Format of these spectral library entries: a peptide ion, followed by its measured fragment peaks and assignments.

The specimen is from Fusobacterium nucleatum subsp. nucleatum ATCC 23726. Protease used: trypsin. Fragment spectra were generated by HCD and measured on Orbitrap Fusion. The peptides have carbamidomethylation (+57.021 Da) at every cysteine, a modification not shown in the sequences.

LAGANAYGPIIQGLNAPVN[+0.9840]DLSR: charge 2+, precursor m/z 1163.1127
173.452(58%);175.119(28%) <y1>;183.149(15%) <internal PI-28>;185.129(12%) <b2>;186.087(13%) <internal AN>
211.145(12%) <internal PI>;212.103(13%);242.150(17%) <b3>;243.109(12%) <internal GAN>;268.166(16%) <internal GPI>
299.172(13%) <internal IQG>;314.147(24%) <internal AGAN>;375.236(52%) <y3>;382.209(29%) <internal NAPV>;385.183(18%)
410.204(20%) <b5-17>;431.230(11%) <internal YGPI>;453.246(33%);481.241(19%) <b6-17>;490.263(100%) <y4>
498.268(19%) <b6>;503.227(12%);605.290(52%) <y5>;616.311(17%);619.323(11%)
801.412(57%) <y7>;872.450(25%) <y8>;986.493(26%) <y9>;1099.580(13%) <y10>;1121.531(13%)
1156.598(54%) <y11>;1200.609(17%);1267.634(26%) <y12-17>;1284.659(28%) <y12>;1288.656(15%)
1397.743(29%) <y13>;1539.718(12%);1607.879(34%) <y15>;1664.901(44%) <y16>;1827.963(17%) <y17>
Est. probability: 99%

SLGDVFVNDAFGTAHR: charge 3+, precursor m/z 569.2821
143.118(3%);147.113(4%);149.173(4%);173.129(100%) <a2>;175.119(20%) <y1>
187.108(4%) <internal DV-28>;199.181(8%);201.124(21%) <b2>;215.103(3%) <internal DV>;219.150(19%) <internal VF-28>
230.078(5%) <internal ND>;244.130(3%);247.145(11%) <internal VF>;258.145(4%) <b3>;272.125(20%) <internal GDV>
286.140(3%) <internal LGD>;295.152(3%) <y2-17>;301.115(5%) <internal NDA>;312.179(4%) <y2>;329.147(4%) <internal VND>
355.163(3%) <b4-18>;373.173(5%) <b4>;383.216(6%) <y3>;391.199(4%);401.288(4%)
419.194(7%) <internal GDVF>;432.258(6%);484.264(6%) <y4>;505.268(3%);541.286(32%) <y5>
545.342(4%);557.379(10%);688.355(30%) <y6>;759.392(27%) <y7>;874.419(15%) <y8>
971.438(7%) <y9-17>;988.462(44%) <y9>;1070.506(4%) <y10-17>;1087.530(20%) <y10>;1234.600(7%) <y11>
Est. probability: 99%